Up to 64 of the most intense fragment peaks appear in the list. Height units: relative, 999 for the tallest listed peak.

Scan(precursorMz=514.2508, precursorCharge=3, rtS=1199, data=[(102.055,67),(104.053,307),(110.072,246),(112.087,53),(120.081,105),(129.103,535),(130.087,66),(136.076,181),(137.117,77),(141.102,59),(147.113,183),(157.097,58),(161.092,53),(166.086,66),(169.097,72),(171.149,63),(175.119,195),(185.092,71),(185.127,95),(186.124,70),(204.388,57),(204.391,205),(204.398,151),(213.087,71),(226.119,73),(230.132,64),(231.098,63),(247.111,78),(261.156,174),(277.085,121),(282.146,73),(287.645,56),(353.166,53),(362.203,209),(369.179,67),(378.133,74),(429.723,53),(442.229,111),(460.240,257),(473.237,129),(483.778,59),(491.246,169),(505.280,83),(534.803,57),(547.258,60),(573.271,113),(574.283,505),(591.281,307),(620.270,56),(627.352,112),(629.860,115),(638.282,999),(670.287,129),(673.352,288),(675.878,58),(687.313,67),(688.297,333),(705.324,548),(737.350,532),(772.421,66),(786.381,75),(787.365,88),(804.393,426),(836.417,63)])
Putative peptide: KTETMNVVM[+15.9949]ETNK
P(correct): 99%
Competing matches: none found
Mods: oxidation on M9
Explained intensity: 72%
Bond coverage: 9 of 12
Source protein: Nucleoprotein TPR (TPR, P12270)
Location: 1265-1277
Neutral mass: 1539.731 Da
Annotated peaks: imm(E) = 102.06; imm(M) = 104.05; y1-H2O = 129.10; y1-NH3 = 130.09; y1 = 147.11; TE-H2O internal = 213.09; TE internal = 231.10; VM[+15.9949] internal = 247.11; y2 = 261.16; M[+15.9949]E internal = 277.09; b6^2 = 353.17; y3 = 362.20; y6^2 = 369.18; M[+15.9949]ET internal = 378.13; b4-H2O = 442.23; b4 = 460.24; y4-H2O = 473.24; y4 = 491.25; b5-H2O = 573.27; y5-CH4SO = 574.28; b5 = 591.28; y5-H2O = 620.27; y5 = 638.28; y6-CH4SO = 673.35; b6-H2O = 687.31; b6-NH3 = 688.30; b6 = 705.32; y6 = 737.35; y7-CH4SO = 772.42; b7-H2O = 786.38; b7-NH3 = 787.37; b7 = 804.39; y7 = 836.42

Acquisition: Organism: Homo sapiens. The sample: strain: HEK293; material: cells; method: SILAC labelling; fraction: 04. Digest: trypsin. The experiment used HCD for fragmentation.